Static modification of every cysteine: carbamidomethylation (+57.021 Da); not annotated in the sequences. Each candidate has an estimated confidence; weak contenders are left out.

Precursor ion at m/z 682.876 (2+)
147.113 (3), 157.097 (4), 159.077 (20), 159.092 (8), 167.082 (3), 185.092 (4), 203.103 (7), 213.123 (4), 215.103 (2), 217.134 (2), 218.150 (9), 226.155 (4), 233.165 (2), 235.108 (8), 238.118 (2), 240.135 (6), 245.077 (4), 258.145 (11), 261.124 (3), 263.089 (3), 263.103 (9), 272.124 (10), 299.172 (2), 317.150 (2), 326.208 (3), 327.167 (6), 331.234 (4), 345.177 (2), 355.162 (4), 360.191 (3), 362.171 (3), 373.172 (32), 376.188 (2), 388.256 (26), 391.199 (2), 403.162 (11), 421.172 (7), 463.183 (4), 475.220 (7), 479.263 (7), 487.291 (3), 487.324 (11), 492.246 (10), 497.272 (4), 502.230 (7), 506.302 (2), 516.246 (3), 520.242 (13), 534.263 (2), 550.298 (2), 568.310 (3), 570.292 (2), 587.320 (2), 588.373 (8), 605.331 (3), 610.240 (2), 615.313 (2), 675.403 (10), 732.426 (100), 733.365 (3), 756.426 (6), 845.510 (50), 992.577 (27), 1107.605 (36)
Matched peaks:
y1	147.113
internal GV	157.097
b2	159.077
internal VD	215.103
y2	218.150
internal DF-CO	235.108
b3-H2O	240.135
b3	258.145
internal DF	263.103
internal GVD	272.124
y3	331.234
a4	345.177
b4-H2O	355.162
internal VDF	362.171
b4	373.172
internal DFI	376.188
y4	388.256
y5	487.324
a5	492.246
b5-H2O	502.230
b5	520.242
y6	588.373
b6-H2O	615.313
y7	675.403
y8	732.426
y9	845.510
y10	992.577
y11	1107.605
Proposed peptide: TGVDFIGSTVGLAK
Probability: 0.99
PTMs: none
Matched intensity: 76%
Bond coverage: 12 of 13
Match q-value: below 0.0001
Protein match: Disintegrin and metalloproteinase domain-containing protein 8 (Adam8, Q05910)
Residues: 287-300

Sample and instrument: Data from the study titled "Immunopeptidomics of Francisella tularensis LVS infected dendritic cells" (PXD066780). Which protease was used? None; the peptides were measured undigested. MS used: Q Exactive.